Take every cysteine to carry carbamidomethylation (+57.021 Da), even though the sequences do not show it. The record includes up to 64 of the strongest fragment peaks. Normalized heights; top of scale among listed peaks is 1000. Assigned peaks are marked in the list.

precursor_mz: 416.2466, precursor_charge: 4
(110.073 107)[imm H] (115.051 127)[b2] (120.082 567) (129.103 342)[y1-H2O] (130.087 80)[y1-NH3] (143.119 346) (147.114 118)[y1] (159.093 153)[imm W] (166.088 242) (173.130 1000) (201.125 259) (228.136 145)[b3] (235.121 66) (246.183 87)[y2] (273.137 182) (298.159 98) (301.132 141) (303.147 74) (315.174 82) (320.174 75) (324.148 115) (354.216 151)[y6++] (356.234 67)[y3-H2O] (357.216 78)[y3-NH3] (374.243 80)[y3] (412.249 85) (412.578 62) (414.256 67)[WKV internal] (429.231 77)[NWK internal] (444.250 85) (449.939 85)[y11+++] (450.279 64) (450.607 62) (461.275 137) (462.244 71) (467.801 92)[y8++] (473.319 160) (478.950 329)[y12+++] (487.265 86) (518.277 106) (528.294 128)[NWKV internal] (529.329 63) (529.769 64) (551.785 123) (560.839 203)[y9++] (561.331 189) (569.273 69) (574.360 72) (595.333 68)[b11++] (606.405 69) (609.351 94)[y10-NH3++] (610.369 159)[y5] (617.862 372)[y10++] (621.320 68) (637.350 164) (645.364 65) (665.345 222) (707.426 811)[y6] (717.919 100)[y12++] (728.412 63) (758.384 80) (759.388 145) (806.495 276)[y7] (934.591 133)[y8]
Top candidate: GGLSLNWKVPHVQVK 99%
Elemental formula: C77H124N22O19; Calculated mass: 1660.9413 Da; Mass error: +9.6 ppm; Explained intensity: 45%; Organism: Homo sapiens

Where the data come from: The origin of the sample is Homo sapiens. Digestion enzyme: trypsin. Ions fragmented via HCD.